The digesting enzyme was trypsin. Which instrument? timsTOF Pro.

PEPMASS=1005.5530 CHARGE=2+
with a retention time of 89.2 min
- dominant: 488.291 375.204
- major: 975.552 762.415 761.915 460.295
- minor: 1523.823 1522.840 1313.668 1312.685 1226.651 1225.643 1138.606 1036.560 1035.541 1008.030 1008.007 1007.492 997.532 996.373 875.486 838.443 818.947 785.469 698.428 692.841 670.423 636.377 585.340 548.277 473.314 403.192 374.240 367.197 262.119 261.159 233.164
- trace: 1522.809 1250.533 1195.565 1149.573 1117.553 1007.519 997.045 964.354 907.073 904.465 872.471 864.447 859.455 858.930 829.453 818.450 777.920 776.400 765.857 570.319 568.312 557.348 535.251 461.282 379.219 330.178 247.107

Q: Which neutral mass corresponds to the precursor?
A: It comes to 2009.091 Da, via (m/z − 1.00728) × 2.

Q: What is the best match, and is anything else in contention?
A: LFNLPISSYPELYVVQK (99%)

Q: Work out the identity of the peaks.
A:
233.164 → a2
261.159 → b2
262.119 → FN internal
374.240 → y3
375.204 → b3
460.295 → a4
473.314 → y4
488.291 → b4
557.348 → a5
568.312 → b5-NH3
585.340 → b5
636.377 → y5
698.428 → b6
761.915 → y13++
762.415 → y13++ isotope
785.469 → b7
818.450 → y14++
872.471 → b8
875.486 → y15++
975.552 → y8
997.045 → parent-NH3++
1035.541 → b9
1138.606 → y9
1225.643 → y10
1312.685 → y11
1522.809 → y13

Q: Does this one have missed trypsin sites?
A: No, none.

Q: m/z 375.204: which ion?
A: It is b3 at m/z 375.204: the first 3 residues (LFN), charge 1+.

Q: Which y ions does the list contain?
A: y3, y4, y5, y8, y9, y10, y11, y13, y14 and y15.

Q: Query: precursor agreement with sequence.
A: The mass error is +2.0 ppm, as the calculated m/z is 1005.5510.